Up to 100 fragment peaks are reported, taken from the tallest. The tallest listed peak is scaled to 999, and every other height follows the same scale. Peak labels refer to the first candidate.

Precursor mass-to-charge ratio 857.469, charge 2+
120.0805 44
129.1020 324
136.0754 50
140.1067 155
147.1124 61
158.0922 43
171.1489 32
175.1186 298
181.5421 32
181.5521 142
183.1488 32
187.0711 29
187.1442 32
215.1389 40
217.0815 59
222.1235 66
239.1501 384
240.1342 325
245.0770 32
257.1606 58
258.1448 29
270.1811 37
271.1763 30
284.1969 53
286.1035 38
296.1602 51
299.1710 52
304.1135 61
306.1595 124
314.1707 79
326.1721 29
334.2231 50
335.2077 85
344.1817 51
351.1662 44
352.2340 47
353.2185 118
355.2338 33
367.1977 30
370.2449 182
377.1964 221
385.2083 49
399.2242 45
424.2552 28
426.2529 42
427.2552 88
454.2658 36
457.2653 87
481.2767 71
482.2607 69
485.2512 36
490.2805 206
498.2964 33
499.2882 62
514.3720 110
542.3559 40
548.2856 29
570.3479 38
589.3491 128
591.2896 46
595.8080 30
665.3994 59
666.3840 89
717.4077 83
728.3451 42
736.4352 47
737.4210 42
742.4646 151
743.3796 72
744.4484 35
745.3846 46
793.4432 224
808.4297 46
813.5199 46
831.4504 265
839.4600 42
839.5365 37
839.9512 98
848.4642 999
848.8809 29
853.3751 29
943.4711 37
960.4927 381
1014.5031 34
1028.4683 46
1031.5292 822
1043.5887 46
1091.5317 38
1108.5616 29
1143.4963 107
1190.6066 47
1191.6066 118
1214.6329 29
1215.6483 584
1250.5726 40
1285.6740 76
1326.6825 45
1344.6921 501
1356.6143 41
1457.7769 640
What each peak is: 175.1186 [y1]; 306.1595 [y2]; 377.1964 [y3]; 490.2805 [y4]; 589.3491 [y5]; 717.4077 [y6]; 831.4504 [y7]; 960.4927 [y8]; 1031.5292 [y9]; 1215.6483 [y10]; 1344.6921 [y11]; 1457.7769 [y12]; 793.4432 [y13++]; 257.1606 [b2]; 370.2449 [b3]; 499.2882 [b4]; 158.0922 [y1-NH3]; 943.4711 [y8-NH3]; 1014.5031 [y9-NH3]; 1326.6825 [y11-H2O]; 239.1501 [b2-H2O]; 240.1342 [b2-NH3]; 352.2340 [b3-H2O]; 353.2185 [b3-NH3]; 481.2767 [b4-H2O]; 482.2607 [b4-NH3]; 665.3994 [b5-H2O]; 666.3840 [b5-NH3]; 736.4352 [b6-H2O]; 737.4210 [b6-NH3]; 1108.5616 [b9-NH3]; 848.4642 [p-H2O++]; 284.1969 [internal-VLA]; 296.1602 [internal-EK[Propionyl]-H2O]; 314.1707 [internal-EK[Propionyl]]; 367.1977 [internal-EK[Propionyl]A-H2O]; 385.2083 [internal-EK[Propionyl]A]; 427.2552 [internal-LEK[Propionyl]]
Leading candidate: QKLEK[Propionyl]AENQVLAMR
Est. probability: 90%
Mods: propionylation on K5
Elemental formula: C73H128N22O23S
Theoretical neutral mass: 1712.9243 Da
Explained intensity: 68%
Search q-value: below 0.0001
Source protein: B-cell receptor-associated protein 31 (BCAP31, P51572)
Taxon: Homo sapiens
Order not fixed by the main ion series: none

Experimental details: The study covers Escherichia coli and Homo sapiens. Conditions of this sample: strain: A549; material: cells; treatment: no fixation; dose: 1 mM labeling reagent; time: 30 min labeling; medium: Ham's F-12K with 10% FBS. enzyme=trypsin. Fragment spectra were generated by HCD and measured on Orbitrap Eclipse.